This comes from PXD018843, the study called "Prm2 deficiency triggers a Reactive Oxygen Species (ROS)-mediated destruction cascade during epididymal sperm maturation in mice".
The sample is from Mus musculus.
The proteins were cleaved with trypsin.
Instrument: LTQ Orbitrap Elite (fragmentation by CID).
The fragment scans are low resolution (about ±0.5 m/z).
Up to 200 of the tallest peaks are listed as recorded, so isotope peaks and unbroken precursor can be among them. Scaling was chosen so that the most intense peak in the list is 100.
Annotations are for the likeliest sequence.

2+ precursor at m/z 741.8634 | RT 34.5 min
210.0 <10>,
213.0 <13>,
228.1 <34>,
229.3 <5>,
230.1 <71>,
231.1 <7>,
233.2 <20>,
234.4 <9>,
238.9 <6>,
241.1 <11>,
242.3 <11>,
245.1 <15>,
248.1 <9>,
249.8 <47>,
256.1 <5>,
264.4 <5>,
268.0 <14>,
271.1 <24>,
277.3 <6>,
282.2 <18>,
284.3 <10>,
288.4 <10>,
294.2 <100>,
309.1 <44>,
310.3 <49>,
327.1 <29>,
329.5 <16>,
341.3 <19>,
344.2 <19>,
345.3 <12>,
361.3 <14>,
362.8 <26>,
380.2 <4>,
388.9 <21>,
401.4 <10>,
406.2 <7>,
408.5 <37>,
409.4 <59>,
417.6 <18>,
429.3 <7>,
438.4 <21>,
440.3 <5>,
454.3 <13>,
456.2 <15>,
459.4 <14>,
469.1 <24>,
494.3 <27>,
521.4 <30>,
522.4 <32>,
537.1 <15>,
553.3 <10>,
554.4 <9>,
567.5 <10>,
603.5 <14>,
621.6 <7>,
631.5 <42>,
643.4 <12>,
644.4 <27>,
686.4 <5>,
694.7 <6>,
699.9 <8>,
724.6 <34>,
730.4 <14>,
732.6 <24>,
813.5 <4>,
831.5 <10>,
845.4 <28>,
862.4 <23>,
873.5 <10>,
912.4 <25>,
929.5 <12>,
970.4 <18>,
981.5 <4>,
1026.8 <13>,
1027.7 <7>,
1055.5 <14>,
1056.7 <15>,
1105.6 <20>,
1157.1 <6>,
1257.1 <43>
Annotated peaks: 294.2 -> y2 +M(+15.99)K; 409.4 -> y3 +N(+0.98); 522.4 -> y4 +L; 621.6 -> y5 +V; 970.4 -> y8 +GYE; 228.1 -> b2 +QV; 327.1 -> b3 +V; 456.2 -> b4 +E; 862.4 -> b8; 277.3 -> y2-NH3; 210.0 -> b2-H2O; 309.1 -> b3-H2O; 310.3 -> b3-NH3; 438.4 -> b4-H2O; 553.3 -> b6-NH3; 845.4 -> b8-NH3
Rank 1: QVVEGGYEVLN(+0.98)M(+15.99)K (confidence 98%)
Theoretical neutral mass: 1481.7072 Da
Mass error: +3.4 ppm
Intensity explained: 32%
Backbone bonds with an ion: 8 of 12
From protein: L-lactate dehydrogenase C chain (Ldhc, P00342)
Location: 233-245
Species: Mus musculus
Neutral mass: 1481.712 Da